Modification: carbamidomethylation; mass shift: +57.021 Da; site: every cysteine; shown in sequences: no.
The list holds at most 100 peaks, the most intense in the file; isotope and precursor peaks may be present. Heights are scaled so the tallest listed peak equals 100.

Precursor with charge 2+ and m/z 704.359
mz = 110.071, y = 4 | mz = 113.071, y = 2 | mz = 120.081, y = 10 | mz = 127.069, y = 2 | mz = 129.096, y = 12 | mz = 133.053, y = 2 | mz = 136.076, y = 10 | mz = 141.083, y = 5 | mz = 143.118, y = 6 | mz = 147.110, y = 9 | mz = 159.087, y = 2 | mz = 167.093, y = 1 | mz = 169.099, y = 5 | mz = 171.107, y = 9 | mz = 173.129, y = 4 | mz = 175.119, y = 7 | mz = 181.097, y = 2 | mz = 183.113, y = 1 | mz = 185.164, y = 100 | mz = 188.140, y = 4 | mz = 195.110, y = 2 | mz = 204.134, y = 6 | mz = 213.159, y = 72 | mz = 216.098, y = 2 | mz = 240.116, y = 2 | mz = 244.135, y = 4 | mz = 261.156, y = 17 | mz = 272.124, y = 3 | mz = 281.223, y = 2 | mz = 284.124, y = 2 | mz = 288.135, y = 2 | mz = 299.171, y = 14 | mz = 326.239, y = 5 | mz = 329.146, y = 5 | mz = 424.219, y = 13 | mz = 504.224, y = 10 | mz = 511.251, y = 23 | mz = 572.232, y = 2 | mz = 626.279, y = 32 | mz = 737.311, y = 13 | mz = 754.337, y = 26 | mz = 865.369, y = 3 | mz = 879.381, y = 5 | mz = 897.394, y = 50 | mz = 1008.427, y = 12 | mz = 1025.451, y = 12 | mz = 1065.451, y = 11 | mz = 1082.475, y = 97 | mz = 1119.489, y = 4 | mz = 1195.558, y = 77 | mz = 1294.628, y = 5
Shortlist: {"IVLGQE(me)QDSYGGK": "90%"}
Elemental formula: C61H98N16O22
Backbone bonds with an ion: 11 of 12
Protein match: Serum amyloid P-component (APCS, P02743)
Location: 150-162
Residues whose order the peaks leave open: G12-K13
Assignments: 136.08 [imm(Y)] | 185.16 [a2] | 204.13 [y2] | 213.16 [b2] | 261.16 [y3] | 272.12 [internal QE(me)] | 299.17 [internal LGQ] | 329.15 [internal GQE(me)] | 424.22 [y4] | 504.22 [y9-H2O(2+)] | 511.25 [y5] | 626.28 [y6] | 737.31 [y7-NH3] | 754.34 [y7] | 879.38 [y8-H2O] | 897.39 [y8] | 1008.43 [y9-NH3] | 1025.45 [y9] | 1065.45 [y10-NH3] | 1082.48 [y10] | 1195.56 [y11] | 1294.63 [y12]

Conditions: Organism: Homo sapiens. Lectin (MGL, WFL, VVL) pull-down from amniotic fluid; TCEP reduction, MMTS alkylation, trypsin digestion; Evosep One with PepSep C18 column (44 or 88 min gradient); Orbitrap Exploris 480, positive mode, DDA top 40, HCD. Sample conditions: material: amniotic fluid. Proteolysis: trypsin. Mass spectrometer: Orbitrap Exploris 480.